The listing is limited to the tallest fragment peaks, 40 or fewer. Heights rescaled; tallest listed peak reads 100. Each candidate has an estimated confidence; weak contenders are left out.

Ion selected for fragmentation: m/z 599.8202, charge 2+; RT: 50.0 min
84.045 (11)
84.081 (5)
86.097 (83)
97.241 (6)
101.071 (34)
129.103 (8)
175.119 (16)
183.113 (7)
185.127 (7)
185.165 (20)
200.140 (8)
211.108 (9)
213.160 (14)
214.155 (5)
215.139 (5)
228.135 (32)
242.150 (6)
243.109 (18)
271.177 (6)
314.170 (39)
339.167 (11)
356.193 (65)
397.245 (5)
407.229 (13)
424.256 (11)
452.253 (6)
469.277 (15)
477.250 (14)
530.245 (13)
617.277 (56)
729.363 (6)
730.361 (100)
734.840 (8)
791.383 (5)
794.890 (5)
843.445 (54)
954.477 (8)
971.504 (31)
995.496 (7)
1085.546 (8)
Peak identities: 185.127 y1, 314.170 y2, 530.245 y4, 617.277 y5, 730.361 y6, 843.445 y7, 971.504 y8, 1085.546 y9, 228.135 b2, 356.193 b3, 469.277 b4, 954.477 y8-NH3, 477.250 y8-H2O++, 211.108 b2-NH3, 339.167 b3-NH3, 452.253 b4-NH3, 200.140 a2, 214.155 internal-QI-CO, 242.150 internal-QI, 243.109 internal-NQ, 84.045 E-H2O immonium, 86.097 L/I immonium, 101.071 Q immonium
Rank 1: INQILSTDER[+10.0083] - very high
Elemental formula: C43[13C]6H85N11[15N]4O19; Precursor error: +2.5 ppm; Matched intensity: 81%; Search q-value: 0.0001; Neutral mass: 1197.626 Da; Order not shown by the fragments: T7-D8

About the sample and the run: Origin (species): Drosophila melanogaster. Recorded for this sample: strain: S2R+; material: cells; silac mix: Hakai knockdown (heavy) vs lacZ control knockdown (light), forward. The proteins were cleaved with trypsin. For these measurements the instrument was Q Exactive Plus and fragmentation was done by HCD.